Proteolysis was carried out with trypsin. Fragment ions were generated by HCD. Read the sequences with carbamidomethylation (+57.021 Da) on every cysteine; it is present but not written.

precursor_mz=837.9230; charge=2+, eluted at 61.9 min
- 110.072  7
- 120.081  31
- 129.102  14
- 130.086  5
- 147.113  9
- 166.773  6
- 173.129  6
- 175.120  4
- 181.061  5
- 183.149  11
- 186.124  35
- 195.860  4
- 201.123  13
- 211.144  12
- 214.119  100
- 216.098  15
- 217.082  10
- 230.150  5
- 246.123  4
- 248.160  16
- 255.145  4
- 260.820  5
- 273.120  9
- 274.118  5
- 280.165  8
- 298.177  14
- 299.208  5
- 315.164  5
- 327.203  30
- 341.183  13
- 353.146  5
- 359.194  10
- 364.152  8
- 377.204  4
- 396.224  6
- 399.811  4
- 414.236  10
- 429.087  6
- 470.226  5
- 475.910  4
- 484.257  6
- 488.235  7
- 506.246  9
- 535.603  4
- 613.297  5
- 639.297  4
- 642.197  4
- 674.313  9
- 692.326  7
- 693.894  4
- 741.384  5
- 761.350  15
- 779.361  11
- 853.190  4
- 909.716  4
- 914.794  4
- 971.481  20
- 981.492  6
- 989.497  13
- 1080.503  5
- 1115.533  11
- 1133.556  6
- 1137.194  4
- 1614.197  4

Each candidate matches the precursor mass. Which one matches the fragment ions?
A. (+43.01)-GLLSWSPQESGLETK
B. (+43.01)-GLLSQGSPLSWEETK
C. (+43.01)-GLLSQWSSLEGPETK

B
The b and y ion matches total 6 for A, 11 for B and 7 for C.

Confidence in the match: very high, 99%
Matched peaks: 129.102: y1-H2O | 130.086: y1-NH3 | 147.113: y1 | 173.129: int(LS-CO) | 183.149: int(PL-CO) | 186.124: a2 | 201.123: int(LS) | 211.144: int(PL) | 214.119: b2 | 216.098: int(SQ) | 230.150: y2-H2O | 246.123: int(SW-CO) | 248.160: y2 | 273.120: int(SQG) | 274.118: int(SW) | 280.165: int(SPL-H2O) | 298.177: int(SPL) | 299.208: a3 | 327.203: b3 | 359.194: y3-H2O | 377.204: y3 | 396.224: b4-H2O | 414.236: b4 | 484.257: int(PLSW) | 488.235: y4-H2O | 506.246: y4 | 613.297: int(PLSWE) | 674.313: y5-H2O | 692.326: y5 | 761.350: y6-H2O | 779.361: y6 | 971.481: y8-H2O | 989.497: y8 | 1115.533: y10-H2O | 1133.556: y10